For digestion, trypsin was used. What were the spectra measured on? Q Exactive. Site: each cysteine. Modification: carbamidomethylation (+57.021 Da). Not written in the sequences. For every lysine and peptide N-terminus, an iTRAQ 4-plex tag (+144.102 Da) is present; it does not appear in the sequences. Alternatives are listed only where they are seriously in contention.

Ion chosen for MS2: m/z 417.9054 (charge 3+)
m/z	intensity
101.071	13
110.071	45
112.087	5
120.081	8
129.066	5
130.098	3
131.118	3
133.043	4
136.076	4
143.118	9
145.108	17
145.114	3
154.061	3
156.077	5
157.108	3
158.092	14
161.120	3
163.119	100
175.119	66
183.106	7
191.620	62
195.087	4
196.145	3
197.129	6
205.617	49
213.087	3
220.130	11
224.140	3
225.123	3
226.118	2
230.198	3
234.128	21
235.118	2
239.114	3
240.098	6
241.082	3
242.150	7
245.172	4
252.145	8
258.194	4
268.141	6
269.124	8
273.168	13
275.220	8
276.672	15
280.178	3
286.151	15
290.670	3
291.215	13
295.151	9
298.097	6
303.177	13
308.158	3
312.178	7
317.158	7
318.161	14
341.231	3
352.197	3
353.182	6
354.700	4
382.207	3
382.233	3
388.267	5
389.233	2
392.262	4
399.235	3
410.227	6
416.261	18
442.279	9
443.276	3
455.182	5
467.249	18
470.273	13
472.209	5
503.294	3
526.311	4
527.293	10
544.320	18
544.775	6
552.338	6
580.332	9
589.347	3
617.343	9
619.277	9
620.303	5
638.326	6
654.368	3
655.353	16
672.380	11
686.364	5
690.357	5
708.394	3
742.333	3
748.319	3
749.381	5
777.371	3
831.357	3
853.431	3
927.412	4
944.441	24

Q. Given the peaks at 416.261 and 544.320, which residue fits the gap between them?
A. Here the gap is 128.059, a match for glutamine (Q) with its residue mass of 128.059.

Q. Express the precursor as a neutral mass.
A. With 1.00728 as the proton mass, (m/z − 1.00728) × 3 = 1250.694 Da.

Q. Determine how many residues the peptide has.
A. Residues: 9.

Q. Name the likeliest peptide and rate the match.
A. QHGLQQLQR (prob. 0.99)

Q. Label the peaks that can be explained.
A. [(101.071, "immonium Q"), (110.071, "immonium H"), (112.087, "immonium R-NH3"), (145.108, "intact tag"), (157.108, "y1-H2O"), (158.092, "y1-NH3"), (175.119, "y1"), (205.617, "b2 2+"), (225.123, "b3-H2O 2+"), (234.128, "b3 2+"), (245.172, "a1"), (273.168, "b1"), (286.151, "y2-NH3"), (290.670, "b4 2+"), (303.177, "y2"), (354.700, "b5 2+"), (382.233, "a2"), (399.235, "y3-NH3"), (410.227, "b2"), (416.261, "y3"), (467.249, "b3"), (526.311, "y4-H2O"), (527.293, "y4-NH3"), (544.320, "y4"), (552.338, "a4"), (580.332, "b4"), (655.353, "y5-NH3"), (672.380, "y5"), (708.394, "b5")]